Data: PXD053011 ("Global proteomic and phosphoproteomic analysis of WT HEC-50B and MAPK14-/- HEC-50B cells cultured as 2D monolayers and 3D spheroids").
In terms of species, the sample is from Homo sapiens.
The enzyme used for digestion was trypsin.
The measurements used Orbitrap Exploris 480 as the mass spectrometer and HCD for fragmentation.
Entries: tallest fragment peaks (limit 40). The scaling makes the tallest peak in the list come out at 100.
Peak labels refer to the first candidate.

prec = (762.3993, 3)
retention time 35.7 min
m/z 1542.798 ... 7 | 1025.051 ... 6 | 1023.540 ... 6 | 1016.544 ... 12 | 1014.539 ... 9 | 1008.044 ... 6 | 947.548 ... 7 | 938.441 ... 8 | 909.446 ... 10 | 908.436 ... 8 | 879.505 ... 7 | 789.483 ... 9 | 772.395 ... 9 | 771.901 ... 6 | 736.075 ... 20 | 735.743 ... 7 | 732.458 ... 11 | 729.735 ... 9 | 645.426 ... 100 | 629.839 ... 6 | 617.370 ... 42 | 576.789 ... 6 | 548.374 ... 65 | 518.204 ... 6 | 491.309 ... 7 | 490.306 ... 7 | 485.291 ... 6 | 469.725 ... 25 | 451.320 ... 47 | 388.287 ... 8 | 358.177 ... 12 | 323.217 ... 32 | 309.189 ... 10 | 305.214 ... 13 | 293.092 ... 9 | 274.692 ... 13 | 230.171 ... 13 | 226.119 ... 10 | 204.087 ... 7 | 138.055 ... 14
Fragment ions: 451.32 [y1 +K[TMTpro]], 548.37 [y2 +P], 274.69 [y2 2+], 645.43 [y3 +P], 323.22 [y3 2+], 732.46 [y4 +S], 789.48 [y5 +G], 947.55 [y7 +GT], 358.18 [b3 2+ +[TMTpro]-SRS[Phospho]], 576.79 [b8 2+], 617.37 [b3-H3PO4], 309.19 [b3-H3PO4 2+], 938.44 [b6-H2O], 469.73 [b6-H2O 2+], 1542.80 [b14-H3PO4], 771.90 [b14-H3PO4 2+], 729.74 [p-H3PO4 3+], 305.21 [tag ion]
Match: [TMTpro]-SRS[Phospho]PGSPVGEGTGSPPK[TMTpro]
Posterior probability: 90%
Alternatives: [TMTpro]-S[Phospho]RSPGSPVGEGTGSPPK[TMTpro] [10%]
Modified residues: a TMTpro tag on the N-terminus, phosphorylation on S3 and a TMTpro tag on K17
Molecular formula: C82[13C]14H160N23[15N]4O34P
Theoretical neutral mass: 2284.1710 Da
Bond coverage: 8 of 16
From protein: Alpha-adducin (ADD1, P35611)
Position in protein: 353-369
Precursor neutral mass: 2284.176 Da
Stretches of unproven order: S1-S3, P4-V8, G9-E10, G11-T12